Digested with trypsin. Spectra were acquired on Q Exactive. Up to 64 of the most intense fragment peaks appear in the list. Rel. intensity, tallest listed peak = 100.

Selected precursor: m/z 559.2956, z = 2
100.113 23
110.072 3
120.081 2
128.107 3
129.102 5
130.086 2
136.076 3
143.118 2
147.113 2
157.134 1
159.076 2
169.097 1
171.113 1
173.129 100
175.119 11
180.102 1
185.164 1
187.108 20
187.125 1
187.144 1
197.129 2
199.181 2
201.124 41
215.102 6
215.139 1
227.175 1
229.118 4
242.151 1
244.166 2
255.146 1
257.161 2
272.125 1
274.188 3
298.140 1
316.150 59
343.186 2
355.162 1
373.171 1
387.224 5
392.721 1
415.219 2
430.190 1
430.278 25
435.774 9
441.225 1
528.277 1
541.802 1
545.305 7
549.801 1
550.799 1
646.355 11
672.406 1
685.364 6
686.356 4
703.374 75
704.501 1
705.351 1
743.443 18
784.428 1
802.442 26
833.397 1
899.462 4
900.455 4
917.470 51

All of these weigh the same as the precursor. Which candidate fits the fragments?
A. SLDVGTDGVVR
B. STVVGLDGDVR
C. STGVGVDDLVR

The answer is A, SLDVGTDGVVR. b and y ions matched: 11 for A, 3 for B and 2 for C.

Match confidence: 0.99
Peak annotations: 173.129 a2, 703.374 y7, 316.150 b3, 917.470 y9, 201.124 b2, 802.442 y8, 430.278 y4, 187.108 internal-DV-CO, 646.355 y6, 175.119 y1, 545.305 y5, 215.102 internal-DV, 685.364 y7-H2O, 387.224 a4, 899.462 y9-H2O, 229.118 internal-LD, 274.188 y2, 415.219 b4, 257.161 y2-NH3, 159.076 internal-GT, 343.186 y7-H2O 2+, 392.721 y8-H2O 2+, 784.428 y8-H2O, 373.171 internal-DVGT, 298.140 b3-H2O, 272.125 internal-DVG, 528.277 y5-NH3